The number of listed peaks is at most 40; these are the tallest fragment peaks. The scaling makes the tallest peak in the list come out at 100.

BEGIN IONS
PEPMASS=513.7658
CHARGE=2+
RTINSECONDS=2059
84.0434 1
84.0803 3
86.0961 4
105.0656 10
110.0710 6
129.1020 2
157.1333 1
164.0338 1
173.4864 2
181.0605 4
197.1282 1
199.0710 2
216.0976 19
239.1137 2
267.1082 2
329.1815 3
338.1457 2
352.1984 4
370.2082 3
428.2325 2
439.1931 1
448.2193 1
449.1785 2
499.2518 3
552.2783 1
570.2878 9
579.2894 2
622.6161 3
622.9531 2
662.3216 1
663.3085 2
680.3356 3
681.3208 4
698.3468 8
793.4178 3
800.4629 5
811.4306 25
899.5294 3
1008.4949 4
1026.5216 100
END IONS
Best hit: SQLQAEHTL
ID confidence: secure, 99%
PTMs: none; Mass error: +2.8 ppm; Matched intensity: 79%; Bond coverage: 6 of 8; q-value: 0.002; Organism: Homo sapiens; Precursor neutral mass: 1025.517 Da; Order not shown by the fragments: S1-Q2, H7-T8
Fragment annotation: 84.0434 immonium E-H2O | 86.0961 immonium L/I | 110.0710 immonium H | 199.0710 b2-NH3 | 216.0976 b2 | 329.1815 b3 | 338.1457 int AEH | 352.1984 y3-H2O | 370.2082 y3 | 439.1931 int AEHT | 448.2193 b8²⁺ | 499.2518 y4 | 552.2783 y5-H2O | 570.2878 y5 | 680.3356 y6-H2O | 681.3208 y6-NH3 | 698.3468 y6 | 793.4178 y7-H2O | 811.4306 y7 | 1026.5216 precursor

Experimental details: The analysed material came from Homo sapiens. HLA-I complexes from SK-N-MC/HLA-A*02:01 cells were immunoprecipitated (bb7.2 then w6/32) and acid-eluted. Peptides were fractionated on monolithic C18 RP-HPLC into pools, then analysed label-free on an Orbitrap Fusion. Sample conditions: run type: fraction series; strain: SK-N-MC expressing HLA-A*02:01; material: cells; health: Ewing sarcoma; treatment: untreated; extract: HLA class I peptides (bb7.2 immunoprecipitation); fraction: 3. Protease: none. Spectra were acquired on Orbitrap Fusion.